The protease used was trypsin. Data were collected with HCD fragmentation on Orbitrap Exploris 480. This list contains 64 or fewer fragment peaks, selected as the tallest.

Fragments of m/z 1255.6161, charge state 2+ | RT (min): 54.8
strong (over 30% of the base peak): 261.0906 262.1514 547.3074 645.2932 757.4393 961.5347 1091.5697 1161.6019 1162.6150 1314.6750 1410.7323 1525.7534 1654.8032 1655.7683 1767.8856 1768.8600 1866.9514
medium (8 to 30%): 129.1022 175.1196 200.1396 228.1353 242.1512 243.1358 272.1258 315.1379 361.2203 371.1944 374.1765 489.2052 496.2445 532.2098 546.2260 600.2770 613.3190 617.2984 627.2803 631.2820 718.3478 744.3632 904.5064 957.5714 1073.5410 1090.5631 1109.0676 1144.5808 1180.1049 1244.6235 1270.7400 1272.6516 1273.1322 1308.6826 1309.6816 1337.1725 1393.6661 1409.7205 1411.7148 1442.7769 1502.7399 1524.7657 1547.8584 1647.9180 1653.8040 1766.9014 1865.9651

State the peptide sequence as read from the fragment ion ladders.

The precursor's neutral mass is 2509.218 Da, given m/z 1255.6161 and charge 2+.

y series, C-terminal end first, starting from the mass of water plus a proton (19.018):
y1 175.1196: +156.1018 = R
y2 262.1514: +87.0318 = S
y3 361.2203: +99.0689 = V
y4 547.3074: +186.0871 = W
y6 757.4393: +210.1319 = a gap that fits L/I + P (order open)
y7 904.5064: +147.0671 = F
y8 961.5347: +57.0283 = G
y9 1090.5631: +129.0284 = E
y10 1161.6019: +71.0388 = A
y11 1308.6826: +147.0807 = F
y12 1409.7205: +101.0379 = T
y13 1524.7657: +115.0452 = D
y14 1653.8040: +129.0383 = E
y15 1766.9014: +113.0974 = L/I
y16 1865.9651: +99.0637 = V
Intact peptide (MH+) less the final y ion: 644.26 = unidentified residues

The b-ion series, read from the N-terminus, with a start of 1.007 (one proton):
b2 261.0906: +260.0833 = a gap that fits E + M (order open)
b3 374.1765: +113.0859 = L/I
b4 489.2052: +115.0287 = possibly D
b5 546.2260: +57.0208 = G
b6 645.2932: +99.0672 = V
b7 744.3632: +99.0700 = V

Putting the steps together: <gap 260.0833>L<gap 115.0287>GVVLEDTFAEGF<gap 210.1319>WVSR. This is not a full sequence. L stands for leucine or isoleucine, which have the same mass.

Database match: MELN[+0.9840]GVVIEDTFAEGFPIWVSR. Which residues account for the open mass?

Gap 260.0833 -> ME (260.083)
Gap 115.0287 -> N[+0.9840] (115.027)
Gap 210.1319 -> PI (210.137)
The peptide's calculated mass is 2509.220 Da.

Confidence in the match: high, 99%
Fragment ions: [(175.1196, "y1 +R"), (262.1514, "y2 +S"), (361.2203, "y3 +V"), (547.3074, "y4 +W"), (757.4393, "y6 +PI"), (904.5064, "y7 +F"), (961.5347, "y8 +G"), (1090.5631, "y9 +E"), (1161.6019, "y10 +A"), (1308.6826, "y11 +F"), (1409.7205, "y12 +T"), (1524.7657, "y13 +D"), (1653.8040, "y14 +E"), (1766.9014, "y15 +I"), (1865.9651, "y16 +V"), (261.0906, "b2 +ME"), (374.1765, "b3 +L"), (489.2052, "b4 +N[+0.9840]"), (546.2260, "b5 +G"), (645.2932, "b6 +V"), (744.3632, "b7 +V"), (1073.5410, "y9-NH3"), (1144.5808, "y10-NH3"), (627.2803, "b6-H2O"), (617.2984, "a6"), (243.1358, "int(EL)"), (272.1258, "int(N[+0.9840]GV)"), (371.1944, "int(N[+0.9840]GVV)"), (1091.5697, "y9 isotope"), (1162.6150, "y10 isotope"), (1309.6816, "y11 isotope"), (1410.7323, "y12 isotope")]